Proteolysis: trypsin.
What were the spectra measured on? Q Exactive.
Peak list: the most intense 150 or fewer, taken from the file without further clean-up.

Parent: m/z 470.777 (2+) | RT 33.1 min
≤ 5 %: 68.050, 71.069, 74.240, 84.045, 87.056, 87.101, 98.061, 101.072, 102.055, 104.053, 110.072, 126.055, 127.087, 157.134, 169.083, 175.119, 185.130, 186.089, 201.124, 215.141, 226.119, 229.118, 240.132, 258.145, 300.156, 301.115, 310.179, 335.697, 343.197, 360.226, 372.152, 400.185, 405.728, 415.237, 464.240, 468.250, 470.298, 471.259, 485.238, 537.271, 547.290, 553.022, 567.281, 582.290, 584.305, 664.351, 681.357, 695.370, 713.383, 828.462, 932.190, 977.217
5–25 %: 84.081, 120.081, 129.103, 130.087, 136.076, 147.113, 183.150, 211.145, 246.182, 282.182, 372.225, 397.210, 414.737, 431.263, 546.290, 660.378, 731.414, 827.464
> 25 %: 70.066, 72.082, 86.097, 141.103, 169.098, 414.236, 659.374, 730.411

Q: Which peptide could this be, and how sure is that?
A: LPALDANVK [99%]

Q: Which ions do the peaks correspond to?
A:
70.066 Imm-P
71.069 Imm-P isotope
72.082 Imm-V
84.081 Imm-K-NH3
86.097 Imm-L/I
87.056 Imm-N
87.101 Imm-L/I isotope
129.103 y1-H2O
130.087 y1-NH3
141.103 internal PA-CO
147.113 y1
157.134 internal AL-CO
169.098 internal PA
183.150 a2
185.130 internal AL
186.089 internal AN
201.124 internal LD-CO
211.145 b2
229.118 internal LD
246.182 y2
282.182 b3
300.156 internal ALD
301.115 internal DAN
343.197 y3-NH3
360.226 y3
397.210 internal PALD
400.185 internal DANV
414.236 y8++
414.737 y8++ isotope
415.237 y8++ 2nd isotope
431.263 y4
468.250 internal PALDA
546.290 y5
547.290 y5 isotope
582.290 internal PALDAN
659.374 y6
660.378 y6 isotope
695.370 b7
713.383 y7-NH3
730.411 y7
731.414 y7 isotope
827.464 y8
828.462 y8 isotope